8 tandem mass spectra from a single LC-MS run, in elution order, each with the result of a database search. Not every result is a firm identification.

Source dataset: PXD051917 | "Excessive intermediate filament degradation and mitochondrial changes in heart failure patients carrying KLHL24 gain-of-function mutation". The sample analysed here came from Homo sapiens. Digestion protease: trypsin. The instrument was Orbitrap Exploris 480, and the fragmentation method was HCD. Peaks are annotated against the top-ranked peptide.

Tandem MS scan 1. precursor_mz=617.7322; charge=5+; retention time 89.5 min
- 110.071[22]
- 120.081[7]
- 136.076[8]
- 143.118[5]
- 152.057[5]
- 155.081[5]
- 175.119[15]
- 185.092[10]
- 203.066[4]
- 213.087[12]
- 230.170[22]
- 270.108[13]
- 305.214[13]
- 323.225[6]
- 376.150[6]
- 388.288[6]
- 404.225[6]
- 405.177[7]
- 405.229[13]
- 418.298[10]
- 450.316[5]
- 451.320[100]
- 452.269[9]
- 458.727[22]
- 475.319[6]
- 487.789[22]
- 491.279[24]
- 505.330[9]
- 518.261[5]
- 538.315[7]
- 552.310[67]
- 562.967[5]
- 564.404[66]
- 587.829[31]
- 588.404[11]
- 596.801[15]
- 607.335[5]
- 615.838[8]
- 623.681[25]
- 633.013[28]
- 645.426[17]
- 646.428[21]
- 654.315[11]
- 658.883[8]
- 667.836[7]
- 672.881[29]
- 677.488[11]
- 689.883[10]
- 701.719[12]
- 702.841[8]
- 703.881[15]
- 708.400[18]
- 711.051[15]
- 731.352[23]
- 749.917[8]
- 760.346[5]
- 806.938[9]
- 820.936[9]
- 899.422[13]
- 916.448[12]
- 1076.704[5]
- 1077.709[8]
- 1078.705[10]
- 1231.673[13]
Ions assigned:
451.320 → y1 +K[TMTpro]
564.404 → y2 +L
677.488 → y3 +L
452.269 → b7 2+
487.789 → b8 2+ +A
552.310 → b9 2+ +E
587.829 → b10 2+ +A
1231.673 → b11 +G
672.881 → b12 2+ +I
708.400 → b13 2+ +A
607.335 → b11-H2O 2+
749.917 → b14-H2O 2+
305.214 → tag ion
Candidate peptides:
- [TMTpro]-RAAAASAAEAGIATTGTEDSDDALLK[TMTpro], probability 0.90
Chemical formula: C117[13C]14H220N32[15N]4O48 | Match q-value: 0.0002 | Neutral mass: 3083.625 Da

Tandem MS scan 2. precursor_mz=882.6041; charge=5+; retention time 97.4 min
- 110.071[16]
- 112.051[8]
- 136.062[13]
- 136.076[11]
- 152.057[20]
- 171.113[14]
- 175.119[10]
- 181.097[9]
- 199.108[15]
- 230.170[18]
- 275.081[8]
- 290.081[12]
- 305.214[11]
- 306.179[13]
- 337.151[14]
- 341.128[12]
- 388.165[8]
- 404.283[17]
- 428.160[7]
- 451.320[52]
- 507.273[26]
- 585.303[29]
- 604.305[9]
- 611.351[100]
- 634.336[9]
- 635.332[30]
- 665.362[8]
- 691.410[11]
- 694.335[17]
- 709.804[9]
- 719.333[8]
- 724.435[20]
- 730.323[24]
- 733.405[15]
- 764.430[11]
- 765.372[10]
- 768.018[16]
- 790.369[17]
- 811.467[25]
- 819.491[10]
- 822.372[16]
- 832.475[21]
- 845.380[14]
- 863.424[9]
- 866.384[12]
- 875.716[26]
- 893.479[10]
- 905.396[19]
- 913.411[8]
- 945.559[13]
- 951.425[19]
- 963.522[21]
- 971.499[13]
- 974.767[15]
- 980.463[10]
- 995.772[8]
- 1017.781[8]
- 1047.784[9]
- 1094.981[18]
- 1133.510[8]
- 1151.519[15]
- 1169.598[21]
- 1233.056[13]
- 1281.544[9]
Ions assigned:
451.320 → y1 +K[TMTpro]
611.351 → y2 +C[Carbamidomethyl]
306.179 → y2 2+
724.435 → y3 +L
811.467 → y4 +S
971.499 → y5 +C[Carbamidomethyl]
1169.598 → y7 +PT
585.303 → y7 2+
507.273 → b2 +[TMTpro]-SD
635.332 → b3 +Q
863.424 → b5 +PM
1281.544 → b8 +C[Carbamidomethyl]EE
709.804 → b9 2+ +H
1094.981 → b15 2+
730.323 → b15 3+
1151.519 → b16 2+ +I
768.018 → b16 3+
1233.056 → b17 2+ +Y
822.372 → b17 3+
875.716 → b18 3+ +C[Carbamidomethyl]
913.411 → b19 3+ +L
951.425 → b20 3+ +N
1047.784 → b22 3+ +C[Carbamidomethyl]E
171.113 → PT-CO internal
181.097 → PT-H2O internal
199.108 → PT internal
275.081 → NC[Carbamidomethyl] internal
290.081 → C[Carbamidomethyl]E internal
388.165 → C[Carbamidomethyl]LN internal
110.071 → H immonium
136.076 → Y immonium
305.214 → tag ion
Candidate peptides:
- [TMTpro]-SDQPMC[Carbamidomethyl]EEHEEERINIYC[Carbamidomethyl]LNC[Carbamidomethyl]EVPTC[Carbamidomethyl]SLC[Carbamidomethyl]K[TMTpro], probability 0.99
Chemical formula: C169[13C]14H292N46[15N]4O63S6 | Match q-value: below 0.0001 | Neutral mass: 4407.984 Da

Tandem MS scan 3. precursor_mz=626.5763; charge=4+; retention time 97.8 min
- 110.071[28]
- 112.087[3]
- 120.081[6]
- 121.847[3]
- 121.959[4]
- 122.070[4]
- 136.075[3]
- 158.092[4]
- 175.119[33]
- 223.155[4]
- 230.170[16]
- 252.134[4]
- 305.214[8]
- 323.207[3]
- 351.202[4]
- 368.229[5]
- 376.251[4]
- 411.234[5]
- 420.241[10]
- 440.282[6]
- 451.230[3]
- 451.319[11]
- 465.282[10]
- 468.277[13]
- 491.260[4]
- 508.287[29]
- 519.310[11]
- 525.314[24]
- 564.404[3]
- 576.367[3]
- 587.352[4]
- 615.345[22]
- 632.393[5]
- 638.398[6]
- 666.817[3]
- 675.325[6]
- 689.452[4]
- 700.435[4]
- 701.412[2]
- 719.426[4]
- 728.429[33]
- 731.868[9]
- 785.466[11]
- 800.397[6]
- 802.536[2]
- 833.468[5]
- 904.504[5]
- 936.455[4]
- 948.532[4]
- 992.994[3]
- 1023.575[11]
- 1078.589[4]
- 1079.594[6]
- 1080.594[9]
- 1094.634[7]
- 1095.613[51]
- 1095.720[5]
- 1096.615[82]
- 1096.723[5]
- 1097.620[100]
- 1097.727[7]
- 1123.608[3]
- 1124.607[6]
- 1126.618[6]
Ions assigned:
175.119 → y1 +R
451.230 → y3 +FE
675.325 → y10 2+
731.868 → y11 2+ +I
800.397 → y12 2+ +H
936.455 → y15 2+ +SNA
992.994 → y16 2+ +L
420.241 → b1 +[TMTpro]-D
519.310 → b2 +V
632.393 → b3 +L
719.426 → b4 +S
833.468 → b5 +N
904.504 → b6 +A
158.092 → y1-NH3
666.817 → y10-NH3 2+
701.412 → b4-H2O
110.071 → H immonium
112.087 → R-NH3 immonium
120.081 → F immonium
305.214 → tag ion
Candidate peptides:
- [TMTpro]-DVLSNAHIQNELEREFER, probability 0.99
Chemical formula: C101[13C]7H172N30[15N]2O36 | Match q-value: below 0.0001 | Neutral mass: 2502.276 Da

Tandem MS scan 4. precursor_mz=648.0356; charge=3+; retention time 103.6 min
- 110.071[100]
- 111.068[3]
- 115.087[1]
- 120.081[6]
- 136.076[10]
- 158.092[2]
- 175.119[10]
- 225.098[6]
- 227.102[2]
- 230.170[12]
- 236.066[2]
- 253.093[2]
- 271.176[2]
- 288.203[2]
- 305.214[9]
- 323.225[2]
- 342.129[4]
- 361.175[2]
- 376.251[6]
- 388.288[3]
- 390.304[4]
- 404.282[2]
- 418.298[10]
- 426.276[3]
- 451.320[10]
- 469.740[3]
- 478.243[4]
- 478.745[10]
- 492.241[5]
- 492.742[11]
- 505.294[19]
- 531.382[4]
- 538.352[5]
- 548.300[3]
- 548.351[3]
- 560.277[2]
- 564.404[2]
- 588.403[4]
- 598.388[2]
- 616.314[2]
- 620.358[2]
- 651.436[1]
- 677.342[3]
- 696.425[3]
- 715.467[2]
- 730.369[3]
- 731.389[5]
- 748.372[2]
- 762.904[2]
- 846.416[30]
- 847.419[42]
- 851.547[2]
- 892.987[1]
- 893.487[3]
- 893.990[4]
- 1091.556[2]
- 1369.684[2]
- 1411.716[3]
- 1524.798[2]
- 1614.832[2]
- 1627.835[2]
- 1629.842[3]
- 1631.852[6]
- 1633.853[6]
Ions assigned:
175.119 → y1 +R
851.547 → y4 +IMK[TMTpro]
426.276 → y4 2+
1411.716 → y9
1524.798 → y10 +L
762.904 → y10 2+
418.298 → b1 +[TMTpro]-L
531.382 → b2 +L
588.403 → b3 +G
1091.556 → b7
158.092 → y1-NH3
390.304 → a1
305.214 → tag ion
Candidate peptides:
- [TMTpro]-LLGPC[Carbamidomethyl]MDIMK[TMTpro]R, probability 0.90
Chemical formula: C72[13C]14H150N18[15N]4O21S3 | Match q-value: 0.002 | Neutral mass: 1941.085 Da

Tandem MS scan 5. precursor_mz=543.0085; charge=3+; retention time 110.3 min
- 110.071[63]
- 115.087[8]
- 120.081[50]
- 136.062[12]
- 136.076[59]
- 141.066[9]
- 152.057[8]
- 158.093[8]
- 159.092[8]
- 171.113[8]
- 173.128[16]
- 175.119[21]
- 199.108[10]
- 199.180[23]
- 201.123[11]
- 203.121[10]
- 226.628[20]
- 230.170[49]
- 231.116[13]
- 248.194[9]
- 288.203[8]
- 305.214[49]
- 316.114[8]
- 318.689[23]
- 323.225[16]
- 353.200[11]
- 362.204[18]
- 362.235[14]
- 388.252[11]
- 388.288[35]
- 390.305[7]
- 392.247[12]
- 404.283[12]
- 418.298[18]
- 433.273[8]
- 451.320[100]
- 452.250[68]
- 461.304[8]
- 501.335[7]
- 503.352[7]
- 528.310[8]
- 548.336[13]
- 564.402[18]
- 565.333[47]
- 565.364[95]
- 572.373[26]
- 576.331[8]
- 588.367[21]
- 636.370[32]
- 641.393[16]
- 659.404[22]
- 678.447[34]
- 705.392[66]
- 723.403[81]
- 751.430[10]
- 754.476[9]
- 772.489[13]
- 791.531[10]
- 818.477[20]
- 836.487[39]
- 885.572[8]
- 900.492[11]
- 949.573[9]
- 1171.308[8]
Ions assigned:
451.320 → y1 +K[TMTpro]
565.364 → y2 +N
678.447 → y3 +I
791.531 → y4 +L
452.250 → b1 +[TMTpro]-M[Oxidation]
565.333 → b2 +L
636.370 → b3 +A
723.403 → b4 +S
836.487 → b5 +I
949.573 → b6 +L
548.336 → y2-NH3
501.335 → b2-CH4SO
572.373 → b3-CH4SO
659.404 → b4-CH4SO
705.392 → b4-H2O
772.489 → b5-CH4SO
818.477 → b5-H2O
885.572 → b6-CH4SO
173.128 → SI-CO internal
201.123 → SI internal
305.214 → tag ion
Candidate peptides:
- [TMTpro]-M[Oxidation]LASILINK[TMTpro], probability 0.99
Chemical formula: C61[13C]14H133N13[15N]4O19S | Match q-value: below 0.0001 | Neutral mass: 1626.004 Da

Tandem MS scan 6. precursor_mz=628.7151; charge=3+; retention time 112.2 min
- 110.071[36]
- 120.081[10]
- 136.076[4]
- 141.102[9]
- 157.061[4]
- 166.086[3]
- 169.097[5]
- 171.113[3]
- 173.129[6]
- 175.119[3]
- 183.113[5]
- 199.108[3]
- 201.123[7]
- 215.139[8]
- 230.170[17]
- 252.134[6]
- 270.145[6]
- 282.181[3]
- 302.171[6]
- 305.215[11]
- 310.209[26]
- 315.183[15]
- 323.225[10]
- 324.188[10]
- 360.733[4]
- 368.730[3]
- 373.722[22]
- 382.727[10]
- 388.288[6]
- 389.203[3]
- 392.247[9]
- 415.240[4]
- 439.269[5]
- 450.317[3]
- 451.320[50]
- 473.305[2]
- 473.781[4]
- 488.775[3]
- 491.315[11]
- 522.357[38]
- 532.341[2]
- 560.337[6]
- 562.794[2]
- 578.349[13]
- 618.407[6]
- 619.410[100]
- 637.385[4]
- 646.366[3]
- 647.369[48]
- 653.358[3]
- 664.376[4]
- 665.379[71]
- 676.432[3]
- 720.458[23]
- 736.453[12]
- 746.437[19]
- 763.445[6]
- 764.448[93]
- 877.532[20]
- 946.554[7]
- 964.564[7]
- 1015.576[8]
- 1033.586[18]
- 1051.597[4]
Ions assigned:
451.320 → y1 +K[TMTpro]
522.357 → y2 +A
619.410 → y3 +P
310.209 → y3 2+
720.458 → y4 +T
360.733 → y4 2+
392.247 → b1 +[TMTpro]-S
491.315 → b2 +V
578.349 → b3 +S
665.379 → b4 +S
764.448 → b5 +V
877.532 → b6 +L
964.564 → b7 +S
1051.597 → b8 +S
473.305 → b2-H2O
560.337 → b3-H2O
647.369 → b4-H2O
746.437 → b5-H2O
946.554 → b7-H2O
1033.586 → b8-H2O
637.385 → a4
736.453 → a5
141.102 → PA-CO internal
169.097 → PA internal
171.113 → TP-CO internal
173.129 → LS-CO internal
183.113 → LS-H2O internal
199.108 → TP internal
201.123 → LS internal
215.139 → LT internal
252.134 → TPA-H2O internal
270.145 → TPA internal
302.171 → SLT internal
389.203 → SSLT internal
305.215 → tag ion
Candidate peptides:
- [TMTpro]-SVSSVLSSLTPAK[TMTpro], probability 0.99
Chemical formula: C71[13C]14H148N16[15N]4O26 | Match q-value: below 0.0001 | Neutral mass: 1883.123 Da

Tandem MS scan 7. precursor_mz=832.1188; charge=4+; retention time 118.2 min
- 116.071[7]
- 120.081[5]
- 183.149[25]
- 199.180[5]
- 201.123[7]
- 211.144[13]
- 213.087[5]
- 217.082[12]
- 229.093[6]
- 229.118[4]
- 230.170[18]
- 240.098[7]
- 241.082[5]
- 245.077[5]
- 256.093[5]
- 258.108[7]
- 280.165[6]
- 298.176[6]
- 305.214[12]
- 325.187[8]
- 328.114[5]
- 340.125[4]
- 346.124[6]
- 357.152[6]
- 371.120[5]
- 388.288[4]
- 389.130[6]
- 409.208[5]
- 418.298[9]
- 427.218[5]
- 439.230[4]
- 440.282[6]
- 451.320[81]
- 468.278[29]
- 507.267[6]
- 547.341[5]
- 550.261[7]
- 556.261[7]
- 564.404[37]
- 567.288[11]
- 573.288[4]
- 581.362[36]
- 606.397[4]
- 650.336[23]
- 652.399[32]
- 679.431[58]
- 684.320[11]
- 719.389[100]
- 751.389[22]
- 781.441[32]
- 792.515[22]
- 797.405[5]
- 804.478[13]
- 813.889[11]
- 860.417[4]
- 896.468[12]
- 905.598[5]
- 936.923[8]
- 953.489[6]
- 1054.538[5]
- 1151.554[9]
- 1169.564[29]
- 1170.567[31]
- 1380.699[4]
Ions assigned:
507.267 → y5
751.389 → y7 +PF
650.336 → b9 2+
813.889 → b12 2+ +PDD
936.923 → b14 2+ +MD
120.081 → F immonium
305.214 → tag ion
Candidate peptides:
- [TMTpro]-STRPFSGFDPDDMDVDEDEDPFGAFGR, probability 0.60
Neutral mass: 3324.446 Da

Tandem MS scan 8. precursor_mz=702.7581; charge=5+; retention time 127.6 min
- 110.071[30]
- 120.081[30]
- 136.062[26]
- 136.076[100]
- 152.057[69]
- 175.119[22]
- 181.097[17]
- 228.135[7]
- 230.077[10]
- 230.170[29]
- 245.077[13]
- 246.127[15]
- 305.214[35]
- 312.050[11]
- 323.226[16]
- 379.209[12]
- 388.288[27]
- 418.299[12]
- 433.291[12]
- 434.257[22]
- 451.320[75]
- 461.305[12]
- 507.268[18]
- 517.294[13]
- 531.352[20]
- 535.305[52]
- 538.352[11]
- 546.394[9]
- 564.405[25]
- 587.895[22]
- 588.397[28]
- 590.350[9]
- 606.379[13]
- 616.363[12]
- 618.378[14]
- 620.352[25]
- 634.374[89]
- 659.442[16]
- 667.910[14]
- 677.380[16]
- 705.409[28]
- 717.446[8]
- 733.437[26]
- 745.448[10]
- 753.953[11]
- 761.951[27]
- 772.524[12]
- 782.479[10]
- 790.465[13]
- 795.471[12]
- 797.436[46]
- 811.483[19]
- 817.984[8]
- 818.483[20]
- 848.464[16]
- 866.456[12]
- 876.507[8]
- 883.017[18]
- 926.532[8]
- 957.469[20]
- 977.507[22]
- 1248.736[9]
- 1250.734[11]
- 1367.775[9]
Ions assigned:
175.119 → y1 +R
379.209 → y3 +GF
507.268 → y4 +Q
620.352 → y5 +I
733.437 → y6 +I
848.464 → y7 +D
977.507 → y8 +E
705.409 → y9 2+ +K[TMTpro]
761.951 → y10 2+ +L
811.483 → y11 2+ +V
926.532 → y13 2+ +TE
434.257 → b1 +[TMTpro]-E
535.305 → b2 +T
634.374 → b3 +V
797.436 → b4 +Y
957.469 → b5 +C[Carbamidomethyl]
517.294 → b2-H2O
616.363 → b3-H2O
606.379 → a3
228.135 → LN internal
230.077 → ND internal
245.077 → DE internal
546.394 → LK[TMTpro] internal
677.380 → K[TMTpro]ED internal
790.465 → LK[TMTpro]ED internal
120.081 → F immonium
136.076 → Y immonium
305.214 → tag ion
Candidate peptides:
- [TMTpro]-ETVYC[Carbamidomethyl]LNDDDETEVLK[TMTpro]EDIIQGFR, probability 0.99
Chemical formula: C140[13C]14H243N33[15N]4O53S | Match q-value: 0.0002 | Neutral mass: 3508.754 Da